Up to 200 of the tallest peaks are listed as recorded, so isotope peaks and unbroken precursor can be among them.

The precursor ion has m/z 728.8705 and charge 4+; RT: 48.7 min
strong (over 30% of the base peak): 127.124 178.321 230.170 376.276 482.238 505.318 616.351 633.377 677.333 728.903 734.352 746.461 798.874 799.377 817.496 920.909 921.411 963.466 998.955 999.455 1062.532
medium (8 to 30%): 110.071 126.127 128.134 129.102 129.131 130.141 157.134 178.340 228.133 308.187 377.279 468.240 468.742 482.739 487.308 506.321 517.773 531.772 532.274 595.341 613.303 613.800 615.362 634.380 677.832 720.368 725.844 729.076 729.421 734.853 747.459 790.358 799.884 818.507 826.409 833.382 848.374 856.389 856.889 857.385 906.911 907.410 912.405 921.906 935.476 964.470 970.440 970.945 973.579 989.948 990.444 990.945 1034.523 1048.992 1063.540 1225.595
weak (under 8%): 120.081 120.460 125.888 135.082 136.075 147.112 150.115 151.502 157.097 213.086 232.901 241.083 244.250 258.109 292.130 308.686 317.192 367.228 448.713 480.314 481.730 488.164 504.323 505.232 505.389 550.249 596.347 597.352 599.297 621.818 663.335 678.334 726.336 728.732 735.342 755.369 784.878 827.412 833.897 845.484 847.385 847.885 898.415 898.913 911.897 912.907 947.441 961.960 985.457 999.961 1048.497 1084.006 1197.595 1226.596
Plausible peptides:
* [TMT6plex]-HIDC[Carbamidomethyl]AHVYQNEN[Deamidated]EVGVAIQEK[TMT6plex] | 0.99
Modifications: a TMT 6/10/11-plex tag on the N-terminus, carbamidomethylation on C4, deamidation on N12 and a TMT 6/10/11-plex tag on K21
Calculated monoisotopic mass: 2911.4540 Da
Matched intensity: 82%
Cleavages seen: 20 of 20
Protein match: Aldo-keto reductase family 1 member B1 (AKR1B1, P15121)
Residues: 42-62
Species: Homo sapiens
Peak identities: 110.07: imm H; 126.13: tag reporter; 127.12: tag reporter; 128.13: tag reporter; 129.10: VG-CO internal; 129.13: tag reporter; 130.14: tag reporter; 136.08: imm Y; 157.10: VG internal; 228.13: GVA internal; 230.17: whole tag; 258.11: QE internal; 292.13: YQ internal; 308.19: y3-H2O++; 308.69: y3-H2O++ iso1; 317.19: y3++; 367.23: b1; 376.28: y1; 377.28: y1 iso1; 480.31: b2; 482.24: b6++; 482.74: b6++ iso1; 487.31: y2-H2O; 488.16: NEN[Deamidated]E internal; 505.32: y2; 506.32: y2 iso1; 531.77: b7++; 532.27: b7++ iso1; 595.34: b3; 596.35: b3 iso1; 613.30: b8++; 613.80: b8++ iso1; 615.36: y3-H2O; 616.35: y3-NH3; 633.38: y3; 634.38: y3 iso1; 677.33: b9++; 677.83: b9++ iso1; 678.33: b9++ iso2; 725.84: b10-NH3++; 734.35: b10++; 734.85: b10++ iso1; 746.46: y4; 747.46: y4 iso1; 755.37: b4; 790.36: b11-NH3++; 798.87: b11++; 799.38: b11++ iso1; 799.88: b11++ iso2; 817.50: y5; 826.41: b5; 827.41: b5 iso1; 847.39: b12-H2O++; 847.89: b12-H2O++ iso1; 856.39: b12++; 856.89: b12++ iso1; 857.39: b12++ iso2; 911.90: b13-H2O++; 912.41: b13-NH3++; 912.91: b13-NH3++ iso1; 920.91: b13++; 921.41: b13++ iso1; 921.91: b13++ iso2; 935.48: a6; 963.47: b6; 964.47: b6 iso1; 970.44: b14++; 970.95: b14++ iso1; 973.58: y7; 989.95: b15-H2O++; 990.44: b15-H2O++ iso1; 990.95: b15-H2O++ iso2; 998.96: b15++; 999.46: b15++ iso1; 999.96: b15++ iso2; 1048.50: b16++; 1048.99: b16++ iso1; 1062.53: b7; 1063.54: b7 iso1; 1084.01: b17++; 1225.60: b8; 1226.60: b8 iso1

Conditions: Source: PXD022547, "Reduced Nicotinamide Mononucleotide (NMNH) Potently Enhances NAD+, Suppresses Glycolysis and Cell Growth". The sample was sourced from Homo sapiens. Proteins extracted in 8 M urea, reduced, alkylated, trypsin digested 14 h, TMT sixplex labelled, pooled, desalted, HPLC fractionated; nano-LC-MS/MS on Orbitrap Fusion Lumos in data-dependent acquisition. Recorded for this sample: material: cultured cells. Digest: trypsin. Peptides were fragmented with HCD and the spectra were recorded on Orbitrap Fusion Lumos.